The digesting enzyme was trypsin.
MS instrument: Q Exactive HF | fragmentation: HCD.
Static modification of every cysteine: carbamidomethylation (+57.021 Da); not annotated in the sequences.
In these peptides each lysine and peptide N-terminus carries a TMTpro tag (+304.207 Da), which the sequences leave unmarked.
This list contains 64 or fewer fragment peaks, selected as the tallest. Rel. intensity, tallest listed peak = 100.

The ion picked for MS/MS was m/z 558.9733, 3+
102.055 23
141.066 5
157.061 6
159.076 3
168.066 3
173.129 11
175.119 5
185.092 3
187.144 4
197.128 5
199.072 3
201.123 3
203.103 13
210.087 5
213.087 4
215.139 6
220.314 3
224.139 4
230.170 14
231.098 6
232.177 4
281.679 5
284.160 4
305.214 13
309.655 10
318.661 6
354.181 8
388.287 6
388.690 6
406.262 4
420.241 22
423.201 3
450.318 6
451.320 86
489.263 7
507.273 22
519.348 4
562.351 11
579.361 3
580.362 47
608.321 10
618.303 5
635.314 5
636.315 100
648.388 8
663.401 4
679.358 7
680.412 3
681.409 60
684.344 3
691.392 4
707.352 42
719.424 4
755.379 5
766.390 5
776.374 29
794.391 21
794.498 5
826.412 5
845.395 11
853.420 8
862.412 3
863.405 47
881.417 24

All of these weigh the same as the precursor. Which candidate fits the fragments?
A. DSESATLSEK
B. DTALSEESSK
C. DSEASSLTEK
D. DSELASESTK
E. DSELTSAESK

C, sequence DSEASSLTEK. Totals of matched b and y ions: 6 for A, 2 for B, 10 for C, 4 for D and 4 for E.

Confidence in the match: confident, 99%
Fragment matches:
imm(E) 102.055
int. AS-H2O 141.066
int. AS 159.076
int. SL-CO 173.129
int. LT-CO 187.144
int. LT-H2O 197.128
int. SL 201.123
int. TE-CO 203.103
int. TE-H2O 213.087
int. LT 215.139
int. TE 231.098
y(2)-H2O 2+ 281.679
cleaved tag 305.214
b(1) 420.241
y(1) 451.320
b(2)-H2O 489.263
b(2) 507.273
y(2)-H2O 562.351
y(2) 580.362
a(3) 608.321
b(3)-H2O 618.303
b(3) 636.315
y(3)-H2O 663.401
a(4) 679.358
y(3) 681.409
b(4) 707.352
a(5) 766.390
b(5)-H2O 776.374
b(5) 794.391
y(4) 794.498
a(6) 853.420
b(6)-H2O 863.405
b(6) 881.417